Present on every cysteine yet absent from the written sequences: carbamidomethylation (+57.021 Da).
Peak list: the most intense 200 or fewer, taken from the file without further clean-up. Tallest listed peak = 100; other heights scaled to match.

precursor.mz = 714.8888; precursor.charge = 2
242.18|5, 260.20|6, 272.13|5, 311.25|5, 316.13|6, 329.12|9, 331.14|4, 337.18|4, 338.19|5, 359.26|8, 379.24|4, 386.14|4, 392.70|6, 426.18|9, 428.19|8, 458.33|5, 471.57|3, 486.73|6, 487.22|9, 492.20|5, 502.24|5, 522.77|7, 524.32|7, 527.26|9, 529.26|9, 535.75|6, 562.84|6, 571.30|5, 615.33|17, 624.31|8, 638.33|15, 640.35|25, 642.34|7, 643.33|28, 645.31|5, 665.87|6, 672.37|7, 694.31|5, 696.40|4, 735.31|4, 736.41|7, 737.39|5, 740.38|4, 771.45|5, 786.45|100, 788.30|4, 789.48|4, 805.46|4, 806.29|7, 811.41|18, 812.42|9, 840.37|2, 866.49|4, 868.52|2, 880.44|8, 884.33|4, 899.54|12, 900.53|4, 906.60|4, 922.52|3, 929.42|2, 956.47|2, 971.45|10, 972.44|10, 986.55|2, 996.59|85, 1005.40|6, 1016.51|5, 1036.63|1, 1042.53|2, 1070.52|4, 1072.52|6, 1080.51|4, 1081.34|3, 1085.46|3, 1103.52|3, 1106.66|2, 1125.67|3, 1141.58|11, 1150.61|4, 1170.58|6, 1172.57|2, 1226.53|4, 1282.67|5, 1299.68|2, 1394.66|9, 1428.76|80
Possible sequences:
* SCGKPIPACVVLK, 99%
Molecular formula: C62H109N17O17S2; Theoretical neutral mass: 1427.7629 Da; Precursor mass error: +0.1 ppm; Share of listed intensity explained: 58%; Backbone bonds with an ion: 10 of 12; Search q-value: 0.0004; Precursor neutral mass: 1427.763 Da; Residues whose order the peaks leave open: S1-G3
Peak labels:
y7 786.45
y9 996.59
prec 1428.76
b6 643.33
int(PACVVL) 640.35
b8 811.41
a6 615.33
int(PIPACV) 638.33
y8 899.54
b9 971.45
int(PACVV) 527.26
y3 359.26
y6-NH3 672.37
y10^2+ 562.84
y2 260.20
b10^2+ 535.75
y4 458.33
b12 1282.67
int(PIPA) 379.24
b7 740.38
b10 1070.52

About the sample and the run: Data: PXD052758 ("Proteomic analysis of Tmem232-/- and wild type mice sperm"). The analysed material came from Mus musculus. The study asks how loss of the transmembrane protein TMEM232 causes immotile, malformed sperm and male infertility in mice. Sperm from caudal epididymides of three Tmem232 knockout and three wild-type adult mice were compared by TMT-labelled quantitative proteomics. Digestion protease: trypsin. The instrument was timsTOF Pro. The software merged each recognised isotope cluster into one peak at charge 1.